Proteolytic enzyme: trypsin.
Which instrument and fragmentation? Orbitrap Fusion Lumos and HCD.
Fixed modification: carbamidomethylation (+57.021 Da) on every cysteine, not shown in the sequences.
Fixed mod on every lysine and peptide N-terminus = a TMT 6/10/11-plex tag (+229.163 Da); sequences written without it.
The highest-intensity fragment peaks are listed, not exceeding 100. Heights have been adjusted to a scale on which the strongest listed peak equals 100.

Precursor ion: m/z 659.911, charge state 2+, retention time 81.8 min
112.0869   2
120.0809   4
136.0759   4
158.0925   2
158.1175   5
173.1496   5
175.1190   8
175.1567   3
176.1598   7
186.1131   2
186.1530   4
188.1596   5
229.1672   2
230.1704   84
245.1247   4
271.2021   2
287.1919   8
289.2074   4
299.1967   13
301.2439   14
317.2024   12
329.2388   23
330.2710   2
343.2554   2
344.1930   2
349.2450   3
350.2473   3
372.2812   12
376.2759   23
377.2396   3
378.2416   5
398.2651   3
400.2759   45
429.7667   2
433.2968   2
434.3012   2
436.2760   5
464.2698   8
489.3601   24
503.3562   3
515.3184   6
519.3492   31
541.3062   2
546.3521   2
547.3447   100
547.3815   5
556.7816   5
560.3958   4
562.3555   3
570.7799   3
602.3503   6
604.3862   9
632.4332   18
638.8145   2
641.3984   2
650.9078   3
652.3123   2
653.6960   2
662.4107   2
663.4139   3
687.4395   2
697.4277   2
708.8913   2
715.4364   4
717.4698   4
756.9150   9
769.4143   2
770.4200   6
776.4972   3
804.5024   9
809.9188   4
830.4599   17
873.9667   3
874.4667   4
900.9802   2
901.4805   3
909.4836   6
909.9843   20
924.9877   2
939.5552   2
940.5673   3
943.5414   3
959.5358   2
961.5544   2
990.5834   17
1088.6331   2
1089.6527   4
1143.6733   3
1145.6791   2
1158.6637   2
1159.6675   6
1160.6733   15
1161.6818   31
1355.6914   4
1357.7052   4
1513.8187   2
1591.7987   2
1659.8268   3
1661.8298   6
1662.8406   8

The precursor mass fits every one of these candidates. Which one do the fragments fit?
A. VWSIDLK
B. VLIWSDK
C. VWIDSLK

The answer is A.

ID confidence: confident, 99%
Peak annotations: 230.1704 is intact tag | 301.2439 is a1 | 329.2388 is b1 | 376.2759 is y1 | 489.3601 is y2 | 515.3184 is b2 | 602.3503 is b3 | 604.3862 is y3 | 650.9078 is prec-H2O^2 | 687.4395 is a4 | 697.4277 is b4-H2O | 715.4364 is b4 | 717.4698 is y4 | 804.5024 is y5 | 830.4599 is b5 | 943.5414 is b6 | 990.5834 is y6